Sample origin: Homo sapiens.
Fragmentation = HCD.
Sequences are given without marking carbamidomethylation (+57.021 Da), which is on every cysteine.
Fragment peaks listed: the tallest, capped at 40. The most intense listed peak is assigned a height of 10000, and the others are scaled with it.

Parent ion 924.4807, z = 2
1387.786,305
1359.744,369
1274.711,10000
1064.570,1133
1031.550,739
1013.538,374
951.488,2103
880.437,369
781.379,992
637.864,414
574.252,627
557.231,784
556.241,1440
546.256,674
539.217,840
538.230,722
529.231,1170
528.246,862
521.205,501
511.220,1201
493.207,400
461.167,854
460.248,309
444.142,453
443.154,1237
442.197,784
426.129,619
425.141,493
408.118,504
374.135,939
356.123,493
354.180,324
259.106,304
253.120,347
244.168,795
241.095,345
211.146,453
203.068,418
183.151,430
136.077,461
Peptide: SDGNSIPIIGLGTYSEPK
Conf.: 0.99
Share of listed intensity explained: 69% | Bond coverage: 9 of 17 | Measured neutral mass: 1846.947 Da | Stretches of unproven order: S1-D2, G3-N4, P7-I8, G10-L11, G12-Y14, S15-E16, P17-K18
Fragment annotation: 244.168 is y2, 460.248 is y4, 781.379 is y7, 951.488 is y9, 1064.570 is y10, 1274.711 is y12, 637.864 is y12^2+, 1387.786 is y13, 203.068 is b2, 374.135 is b4, 461.167 is b5, 574.252 is b6, 356.123 is b4-H2O, 443.154 is b5-H2O, 444.142 is b5-NH3, 556.241 is b6-H2O, 546.256 is a6, 183.151 is IP-CO internal, 211.146 is IP internal, 241.095 is GNS-H2O internal, 259.106 is GNS internal, 136.077 is immonium Y